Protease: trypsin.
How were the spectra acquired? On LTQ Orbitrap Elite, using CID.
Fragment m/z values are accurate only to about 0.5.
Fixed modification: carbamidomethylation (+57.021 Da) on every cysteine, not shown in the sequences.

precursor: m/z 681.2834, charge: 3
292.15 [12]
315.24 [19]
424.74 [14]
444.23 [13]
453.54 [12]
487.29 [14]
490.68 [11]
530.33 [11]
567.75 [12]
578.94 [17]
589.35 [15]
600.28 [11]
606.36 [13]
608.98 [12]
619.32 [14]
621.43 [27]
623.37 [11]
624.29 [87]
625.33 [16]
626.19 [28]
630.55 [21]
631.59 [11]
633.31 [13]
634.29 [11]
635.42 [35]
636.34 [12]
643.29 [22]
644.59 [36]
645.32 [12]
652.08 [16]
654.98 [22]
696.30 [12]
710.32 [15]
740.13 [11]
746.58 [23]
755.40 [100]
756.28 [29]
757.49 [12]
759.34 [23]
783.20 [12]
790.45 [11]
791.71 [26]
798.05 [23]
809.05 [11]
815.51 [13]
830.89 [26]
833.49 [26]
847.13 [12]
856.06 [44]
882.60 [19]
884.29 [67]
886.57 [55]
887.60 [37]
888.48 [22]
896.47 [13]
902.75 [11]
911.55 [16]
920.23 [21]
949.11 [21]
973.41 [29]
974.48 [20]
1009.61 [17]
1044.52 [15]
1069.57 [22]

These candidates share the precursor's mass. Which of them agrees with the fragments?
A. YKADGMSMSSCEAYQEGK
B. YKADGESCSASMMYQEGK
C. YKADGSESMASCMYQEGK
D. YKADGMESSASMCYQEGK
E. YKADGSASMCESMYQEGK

(B)
Matched b and y ions per candidate: 7 for A, 14 for B, 8 for C, 6 for D and 11 for E.

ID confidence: secure
Explained peaks: y6 = 755.40, y5 = 624.29, y7 = 886.57, y7 M+1 = 887.60, b12++ = 644.59, b12-H2O++ = 635.42, y8 = 973.41, y6 M+1 = 756.28, b10 = 1069.57, b16++ = 920.23, y8 M+1 = 974.48, y3-H2O = 315.24, b11++ = 578.94, y5 M+1 = 625.33, y9 = 1044.52, y5-H2O = 606.36, b2 = 292.15